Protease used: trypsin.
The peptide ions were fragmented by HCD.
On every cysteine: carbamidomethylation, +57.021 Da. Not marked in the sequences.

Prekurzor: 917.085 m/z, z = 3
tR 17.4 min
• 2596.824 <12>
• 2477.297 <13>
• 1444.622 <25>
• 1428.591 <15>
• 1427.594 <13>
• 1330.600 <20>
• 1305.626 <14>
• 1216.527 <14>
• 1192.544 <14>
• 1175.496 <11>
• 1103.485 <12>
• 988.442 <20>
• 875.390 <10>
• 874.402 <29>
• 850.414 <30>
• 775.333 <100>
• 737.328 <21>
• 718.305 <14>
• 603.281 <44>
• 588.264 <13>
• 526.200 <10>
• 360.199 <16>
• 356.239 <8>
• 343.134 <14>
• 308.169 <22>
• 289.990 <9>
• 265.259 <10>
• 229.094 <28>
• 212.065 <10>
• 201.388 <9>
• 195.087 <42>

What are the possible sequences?
GHISNNNINNNINNNNNVGDNEANR, 0.99

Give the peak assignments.
195.087: b2 | 229.094: internal NN | 308.169: b3 | 343.134: internal NNN | 360.199: y3 | 588.264: b11-17(2+) | 603.281: y5 | 718.305: y6 | 737.328: b7 | 775.333: y7 | 850.414: b8 | 874.402: y8 | 988.442: y9 | 1192.544: b11 | 1216.527: y11 | 1305.626: b12 | 1427.594: y13-17 | 1428.591: y13-17 isotope | 1444.622: y13

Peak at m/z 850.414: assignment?
The peak at m/z 850.414 is assigned to b8, which represents the first 8 residues (GHISNNNI), charge 1+.